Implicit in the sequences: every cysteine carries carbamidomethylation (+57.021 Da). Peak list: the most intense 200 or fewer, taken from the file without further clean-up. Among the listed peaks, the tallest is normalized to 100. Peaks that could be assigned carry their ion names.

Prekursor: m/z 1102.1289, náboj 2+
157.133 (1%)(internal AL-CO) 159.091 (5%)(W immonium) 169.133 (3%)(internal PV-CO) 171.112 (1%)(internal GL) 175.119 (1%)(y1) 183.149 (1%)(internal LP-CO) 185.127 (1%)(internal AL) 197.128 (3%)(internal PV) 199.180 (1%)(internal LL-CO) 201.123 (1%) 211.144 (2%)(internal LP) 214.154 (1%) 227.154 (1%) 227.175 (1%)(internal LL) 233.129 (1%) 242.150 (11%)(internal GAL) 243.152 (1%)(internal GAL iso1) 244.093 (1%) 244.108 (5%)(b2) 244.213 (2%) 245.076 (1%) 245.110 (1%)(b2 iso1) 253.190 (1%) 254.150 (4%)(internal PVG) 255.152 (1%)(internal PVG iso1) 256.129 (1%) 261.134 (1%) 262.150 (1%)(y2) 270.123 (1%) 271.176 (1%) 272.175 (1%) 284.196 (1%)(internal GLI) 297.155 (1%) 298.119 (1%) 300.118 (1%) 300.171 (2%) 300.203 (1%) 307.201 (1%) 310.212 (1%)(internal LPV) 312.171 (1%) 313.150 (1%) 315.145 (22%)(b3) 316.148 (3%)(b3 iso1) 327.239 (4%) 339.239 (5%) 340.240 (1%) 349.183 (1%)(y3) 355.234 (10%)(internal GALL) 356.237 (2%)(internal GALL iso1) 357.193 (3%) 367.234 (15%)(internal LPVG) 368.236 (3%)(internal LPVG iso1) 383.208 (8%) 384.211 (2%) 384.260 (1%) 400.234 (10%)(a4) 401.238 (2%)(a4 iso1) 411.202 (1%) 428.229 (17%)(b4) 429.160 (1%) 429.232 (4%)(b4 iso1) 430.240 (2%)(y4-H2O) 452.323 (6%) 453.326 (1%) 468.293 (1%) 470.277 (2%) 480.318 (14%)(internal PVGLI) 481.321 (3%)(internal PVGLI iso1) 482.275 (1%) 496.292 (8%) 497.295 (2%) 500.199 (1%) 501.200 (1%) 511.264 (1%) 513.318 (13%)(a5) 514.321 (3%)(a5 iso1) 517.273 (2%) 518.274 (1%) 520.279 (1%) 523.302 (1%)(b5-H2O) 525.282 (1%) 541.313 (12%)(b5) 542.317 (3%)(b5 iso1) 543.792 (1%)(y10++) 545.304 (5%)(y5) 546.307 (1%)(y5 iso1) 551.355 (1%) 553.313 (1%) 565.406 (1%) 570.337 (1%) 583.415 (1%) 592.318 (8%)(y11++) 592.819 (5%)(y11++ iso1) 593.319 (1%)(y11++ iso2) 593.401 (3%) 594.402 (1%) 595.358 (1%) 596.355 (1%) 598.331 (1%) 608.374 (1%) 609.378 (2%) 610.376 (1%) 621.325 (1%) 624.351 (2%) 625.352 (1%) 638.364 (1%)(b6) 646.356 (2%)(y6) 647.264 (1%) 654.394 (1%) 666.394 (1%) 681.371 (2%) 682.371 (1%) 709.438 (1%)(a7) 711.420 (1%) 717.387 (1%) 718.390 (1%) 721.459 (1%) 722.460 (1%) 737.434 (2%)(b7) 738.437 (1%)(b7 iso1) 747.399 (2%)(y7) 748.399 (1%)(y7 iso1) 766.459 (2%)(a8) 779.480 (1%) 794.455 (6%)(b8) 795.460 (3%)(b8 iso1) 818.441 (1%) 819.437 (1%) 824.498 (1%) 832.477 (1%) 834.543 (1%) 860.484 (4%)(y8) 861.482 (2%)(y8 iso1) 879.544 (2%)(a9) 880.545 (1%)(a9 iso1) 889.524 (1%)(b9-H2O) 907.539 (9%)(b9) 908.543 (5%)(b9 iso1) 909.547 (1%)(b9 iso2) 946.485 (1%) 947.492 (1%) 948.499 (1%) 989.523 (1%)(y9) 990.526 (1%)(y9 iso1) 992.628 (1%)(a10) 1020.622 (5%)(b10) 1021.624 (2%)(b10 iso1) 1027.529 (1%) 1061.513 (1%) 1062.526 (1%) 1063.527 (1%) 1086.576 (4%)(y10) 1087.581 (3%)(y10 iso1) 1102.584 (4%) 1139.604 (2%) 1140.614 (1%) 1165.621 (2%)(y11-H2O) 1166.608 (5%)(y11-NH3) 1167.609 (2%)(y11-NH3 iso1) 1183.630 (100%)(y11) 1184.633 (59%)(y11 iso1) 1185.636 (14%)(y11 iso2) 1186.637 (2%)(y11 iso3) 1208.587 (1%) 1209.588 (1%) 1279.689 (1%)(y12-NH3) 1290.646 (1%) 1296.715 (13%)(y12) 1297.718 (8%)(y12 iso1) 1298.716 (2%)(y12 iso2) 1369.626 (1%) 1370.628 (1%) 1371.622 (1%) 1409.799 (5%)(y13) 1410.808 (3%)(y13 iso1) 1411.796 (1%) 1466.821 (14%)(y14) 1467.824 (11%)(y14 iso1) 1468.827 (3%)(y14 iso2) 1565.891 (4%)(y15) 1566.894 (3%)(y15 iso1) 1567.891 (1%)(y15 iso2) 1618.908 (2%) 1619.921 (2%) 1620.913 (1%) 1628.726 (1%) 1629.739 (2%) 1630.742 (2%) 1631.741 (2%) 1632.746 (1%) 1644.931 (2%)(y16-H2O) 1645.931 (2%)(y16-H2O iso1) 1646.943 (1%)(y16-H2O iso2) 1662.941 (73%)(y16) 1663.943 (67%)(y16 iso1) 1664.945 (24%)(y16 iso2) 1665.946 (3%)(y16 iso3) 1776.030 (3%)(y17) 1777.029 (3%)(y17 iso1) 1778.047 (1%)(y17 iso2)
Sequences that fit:
1. WGALLPVGLIPPEITTPVSSR (0.99)
Modified residues: none; Bond coverage: 18 of 20; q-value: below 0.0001

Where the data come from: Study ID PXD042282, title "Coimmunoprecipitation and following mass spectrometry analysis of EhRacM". The biological source of the sample is Entamoeba histolytica HM-1:IMSS. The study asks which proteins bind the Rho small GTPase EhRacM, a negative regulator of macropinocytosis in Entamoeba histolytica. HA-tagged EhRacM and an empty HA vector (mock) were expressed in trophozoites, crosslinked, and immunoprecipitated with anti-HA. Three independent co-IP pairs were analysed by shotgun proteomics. Conditions of this sample: strain: HM-1:IMSS; material: trophozoites; genotype: empty vector (pEhEx-HA mock); treatment: DSP crosslinking; medium: BIS medium; extract: anti-HA co-immunoprecipitation eluate. Enzyme: trypsin. Note that the instrument was Orbitrap Fusion Lumos.